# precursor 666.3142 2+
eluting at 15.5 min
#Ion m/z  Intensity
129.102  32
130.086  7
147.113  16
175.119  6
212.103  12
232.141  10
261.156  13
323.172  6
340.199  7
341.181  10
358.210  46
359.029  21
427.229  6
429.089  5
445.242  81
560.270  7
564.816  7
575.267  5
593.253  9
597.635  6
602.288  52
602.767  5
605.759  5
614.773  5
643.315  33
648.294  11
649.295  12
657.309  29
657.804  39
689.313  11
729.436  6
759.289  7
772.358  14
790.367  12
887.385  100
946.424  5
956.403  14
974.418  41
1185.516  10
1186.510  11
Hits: {"KRNEDEDSPNK": 0.99}
Mods: none
Monoisotopic mass: 1330.6113 Da
Precursor error: +1.9 ppm
Backbone bonds with an ion: 6 of 10
From protein: Large ribosomal subunit protein eL31 (RPL31, P62899)
Location: 91-101
Protein's organism: Homo sapiens
Measured neutral mass: 1330.614 Da
Order taken from the database: K1-D5
Fragment annotation:
m/z 147.113: y1 +K
m/z 261.156: y2 +N
m/z 358.210: y3 +P
m/z 445.242: y4 +S
m/z 560.270: y5 +D
m/z 689.313: y6 +E
m/z 643.315: b5
m/z 772.358: b6 +E
m/z 887.385: b7 +D
m/z 974.418: b8 +S
m/z 1185.516: b10 +PN
m/z 593.253: b10 2+
m/z 129.102: y1-H2O
m/z 130.086: y1-NH3
m/z 340.199: y3-H2O
m/z 341.181: y3-NH3
m/z 427.229: y4-H2O
m/z 1186.510: y10-NH3
m/z 956.403: b8-H2O
m/z 946.424: a8
m/z 657.309: p-H2O 2+
m/z 657.804: p-NH3 2+
m/z 212.103: internal-PN

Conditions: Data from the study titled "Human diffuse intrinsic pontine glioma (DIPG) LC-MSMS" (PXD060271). Taxon: Homo sapiens. The sample: material: cells; extract: anti-Flag immunoprecipitation. The peptides come from proteins digested with trypsin. Data were collected with HCD fragmentation on Q Exactive HF.